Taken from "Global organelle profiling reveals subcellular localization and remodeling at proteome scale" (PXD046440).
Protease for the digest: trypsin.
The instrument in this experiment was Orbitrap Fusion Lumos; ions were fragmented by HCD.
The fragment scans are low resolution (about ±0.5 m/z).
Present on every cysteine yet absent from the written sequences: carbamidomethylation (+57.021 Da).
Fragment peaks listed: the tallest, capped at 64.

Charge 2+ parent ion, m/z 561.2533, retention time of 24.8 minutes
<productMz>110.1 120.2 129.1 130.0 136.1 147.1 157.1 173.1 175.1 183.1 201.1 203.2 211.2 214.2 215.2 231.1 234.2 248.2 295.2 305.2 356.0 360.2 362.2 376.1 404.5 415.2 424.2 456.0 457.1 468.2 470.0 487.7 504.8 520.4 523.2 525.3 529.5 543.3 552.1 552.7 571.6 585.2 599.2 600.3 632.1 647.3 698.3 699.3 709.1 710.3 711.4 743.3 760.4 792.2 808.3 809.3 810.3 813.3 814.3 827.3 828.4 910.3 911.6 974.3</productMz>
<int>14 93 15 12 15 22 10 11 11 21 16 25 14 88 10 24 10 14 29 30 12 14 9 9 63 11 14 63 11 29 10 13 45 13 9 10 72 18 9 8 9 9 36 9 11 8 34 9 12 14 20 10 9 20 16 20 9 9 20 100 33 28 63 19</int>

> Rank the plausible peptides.
FM[Oxidation]EVMYGTK, near certain

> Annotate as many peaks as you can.
147.1  y1
248.2  y2
305.2  y3
468.2  y4
599.2  y5
698.3  y6
827.3  y7
974.3  y8
487.7  y8 2+
295.2  b2
424.2  b3
523.2  b4
129.1  y1-H2O
231.1  y2-NH3
809.3  y7-H2O
552.1  parent-H2O 2+
136.1  imm(Y)
600.3  y5 iso1
699.3  y6 iso1
828.4  y7 iso1

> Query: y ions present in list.
y1, y2, y3, y4, y5, y6, y7 and y8.